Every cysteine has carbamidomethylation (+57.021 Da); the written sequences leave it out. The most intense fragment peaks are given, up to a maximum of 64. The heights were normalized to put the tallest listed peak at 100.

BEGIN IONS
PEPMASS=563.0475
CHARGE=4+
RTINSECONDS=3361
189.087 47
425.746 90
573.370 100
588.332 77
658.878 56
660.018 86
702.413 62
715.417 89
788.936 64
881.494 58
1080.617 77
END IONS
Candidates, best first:
1. DGVSEGQFLHVLQHELTAIR, 90%
Modifications: none; Molecular formula: C99H157N29O31; Theoretical neutral mass: 2248.1600 Da; Matched intensity: 73%; Bond coverage: 8 of 19; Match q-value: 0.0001; Species: Nezara viridula
Assigned peaks: 573.370 (y5) | 702.413 (y6 +E) | 1080.617 (y9 +LQH) | 658.878 (y11++ +HV) | 715.417 (y12++ +L) | 788.936 (y13++ +F) | 881.494 (y15++ +GQ) | 660.018 (y17+++ +SE)

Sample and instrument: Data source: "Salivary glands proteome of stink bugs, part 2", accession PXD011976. In terms of species, the sample is from Nezara viridula. Conditions of this sample: material: salivary glands; sex and stage: mature female; extract: soluble protein extract, trypsin digest. The digestion used trypsin. Analysis was carried out on Q Exactive Plus.